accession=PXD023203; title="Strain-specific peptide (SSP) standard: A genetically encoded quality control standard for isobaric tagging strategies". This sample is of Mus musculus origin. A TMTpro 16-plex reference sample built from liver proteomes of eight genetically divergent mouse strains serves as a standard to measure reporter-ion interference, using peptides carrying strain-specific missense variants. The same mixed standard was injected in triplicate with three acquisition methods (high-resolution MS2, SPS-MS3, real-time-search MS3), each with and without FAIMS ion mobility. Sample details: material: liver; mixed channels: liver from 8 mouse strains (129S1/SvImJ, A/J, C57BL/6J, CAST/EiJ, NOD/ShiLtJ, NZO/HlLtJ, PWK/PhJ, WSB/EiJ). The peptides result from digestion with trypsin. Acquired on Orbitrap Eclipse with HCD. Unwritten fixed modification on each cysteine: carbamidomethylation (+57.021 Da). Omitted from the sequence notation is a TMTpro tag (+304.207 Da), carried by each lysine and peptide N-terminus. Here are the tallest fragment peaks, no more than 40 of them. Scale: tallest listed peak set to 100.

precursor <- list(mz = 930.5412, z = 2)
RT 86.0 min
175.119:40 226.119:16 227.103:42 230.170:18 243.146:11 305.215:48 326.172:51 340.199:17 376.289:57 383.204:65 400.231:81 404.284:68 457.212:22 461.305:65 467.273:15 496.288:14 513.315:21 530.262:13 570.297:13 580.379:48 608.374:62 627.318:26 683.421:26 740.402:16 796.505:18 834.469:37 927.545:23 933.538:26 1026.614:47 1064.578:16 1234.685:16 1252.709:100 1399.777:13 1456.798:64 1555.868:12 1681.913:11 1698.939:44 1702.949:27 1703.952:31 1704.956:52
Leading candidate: VGFPEVMLGILPGAR
Confidence: 99%
Modified residues: only the fixed ones; Elemental formula: C80[13C]7H143N19[15N]2O21S; Monoisotopic mass: 1859.0664 Da; Mass error: +0.8 ppm; Cleavages seen: 11 of 14; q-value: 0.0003; Protein: Peroxisomal bifunctional enzyme (Ehhadh, Q9DBM2); Organism: Mus musculus; Observed mass: 1859.068 Da; Order not fixed by the main ion series: P4-E5, P12-A14
Identified fragments: {"175.12": "y1", "400.23": "y4", "513.32": "y5", "683.42": "y7", "796.51": "y8", "927.55": "y9", "1026.61": "y10", "1252.71": "y12", "1399.78": "y13", "1456.80": "y14", "404.28": "b1", "461.31": "b2", "608.37": "b3", "834.47": "b5", "933.54": "b6", "1064.58": "b7", "1234.69": "b9", "383.20": "y4-NH3", "496.29": "y5-NH3", "376.29": "a1", "580.38": "a3", "226.12": "PGA internal", "227.10": "PE internal", "326.17": "PEV internal", "457.21": "PEVM internal", "570.30": "PEVML internal", "627.32": "PEVMLG internal", "305.22": "cleaved tag"}